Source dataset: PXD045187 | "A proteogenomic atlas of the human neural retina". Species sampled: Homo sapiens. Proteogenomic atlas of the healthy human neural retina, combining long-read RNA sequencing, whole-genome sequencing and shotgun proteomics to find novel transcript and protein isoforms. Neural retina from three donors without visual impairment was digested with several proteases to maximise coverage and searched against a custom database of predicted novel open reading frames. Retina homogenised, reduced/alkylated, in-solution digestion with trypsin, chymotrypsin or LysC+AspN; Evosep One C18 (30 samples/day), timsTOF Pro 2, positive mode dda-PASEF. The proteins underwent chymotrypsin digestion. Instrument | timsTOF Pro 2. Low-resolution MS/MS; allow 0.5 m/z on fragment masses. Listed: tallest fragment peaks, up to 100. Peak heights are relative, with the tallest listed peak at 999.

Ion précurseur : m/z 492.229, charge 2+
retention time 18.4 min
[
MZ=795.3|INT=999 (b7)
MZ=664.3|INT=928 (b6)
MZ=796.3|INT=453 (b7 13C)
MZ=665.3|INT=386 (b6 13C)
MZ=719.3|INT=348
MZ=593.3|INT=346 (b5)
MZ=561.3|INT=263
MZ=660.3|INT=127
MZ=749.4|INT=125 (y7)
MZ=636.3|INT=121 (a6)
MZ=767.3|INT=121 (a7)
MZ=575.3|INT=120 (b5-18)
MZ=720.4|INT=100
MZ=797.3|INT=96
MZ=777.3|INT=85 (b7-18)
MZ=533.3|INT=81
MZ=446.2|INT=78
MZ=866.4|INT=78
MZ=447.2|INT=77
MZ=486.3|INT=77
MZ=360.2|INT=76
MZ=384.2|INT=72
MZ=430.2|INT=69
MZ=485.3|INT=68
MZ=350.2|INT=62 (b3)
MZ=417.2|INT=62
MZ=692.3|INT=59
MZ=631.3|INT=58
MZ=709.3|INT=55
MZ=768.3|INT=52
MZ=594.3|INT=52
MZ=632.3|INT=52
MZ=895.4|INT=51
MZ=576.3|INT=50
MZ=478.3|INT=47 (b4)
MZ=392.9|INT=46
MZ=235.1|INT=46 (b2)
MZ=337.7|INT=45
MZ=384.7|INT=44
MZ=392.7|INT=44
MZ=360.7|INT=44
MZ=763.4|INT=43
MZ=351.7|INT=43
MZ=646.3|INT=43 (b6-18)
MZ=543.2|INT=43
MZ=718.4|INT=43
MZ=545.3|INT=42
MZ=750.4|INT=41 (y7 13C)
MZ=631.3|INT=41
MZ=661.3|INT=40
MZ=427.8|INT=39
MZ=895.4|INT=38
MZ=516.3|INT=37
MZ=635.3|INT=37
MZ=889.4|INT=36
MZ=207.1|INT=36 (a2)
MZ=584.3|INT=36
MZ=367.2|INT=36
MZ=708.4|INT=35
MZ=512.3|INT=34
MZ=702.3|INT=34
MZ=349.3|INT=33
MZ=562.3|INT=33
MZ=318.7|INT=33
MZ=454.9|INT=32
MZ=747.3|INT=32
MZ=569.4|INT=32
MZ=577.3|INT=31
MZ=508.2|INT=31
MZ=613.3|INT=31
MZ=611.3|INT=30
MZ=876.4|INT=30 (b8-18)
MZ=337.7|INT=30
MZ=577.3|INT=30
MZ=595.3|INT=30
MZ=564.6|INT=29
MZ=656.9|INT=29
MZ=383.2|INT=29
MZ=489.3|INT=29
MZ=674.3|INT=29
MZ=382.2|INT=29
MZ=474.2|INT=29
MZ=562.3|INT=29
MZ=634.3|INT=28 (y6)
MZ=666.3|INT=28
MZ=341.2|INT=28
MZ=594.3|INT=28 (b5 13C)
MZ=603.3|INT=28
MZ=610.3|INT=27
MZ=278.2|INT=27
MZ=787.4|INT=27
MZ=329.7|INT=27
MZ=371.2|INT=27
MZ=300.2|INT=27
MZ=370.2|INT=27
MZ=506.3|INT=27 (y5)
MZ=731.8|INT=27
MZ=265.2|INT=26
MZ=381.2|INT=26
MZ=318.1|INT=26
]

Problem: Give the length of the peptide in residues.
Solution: 9 residues long.

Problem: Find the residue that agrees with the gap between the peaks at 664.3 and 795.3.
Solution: Delta = 131.0; match: methionine (M) (residue mass 131.0).

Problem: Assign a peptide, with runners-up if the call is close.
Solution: SFDKDAMVA
Estimated probability: 99%

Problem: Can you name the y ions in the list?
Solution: y5, y6 and y7.

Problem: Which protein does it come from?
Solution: Transaldolase (TALDO1, P37837), residues 112 to 120.

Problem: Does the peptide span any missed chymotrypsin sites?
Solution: Yes; the enzyme missed 1, after F2.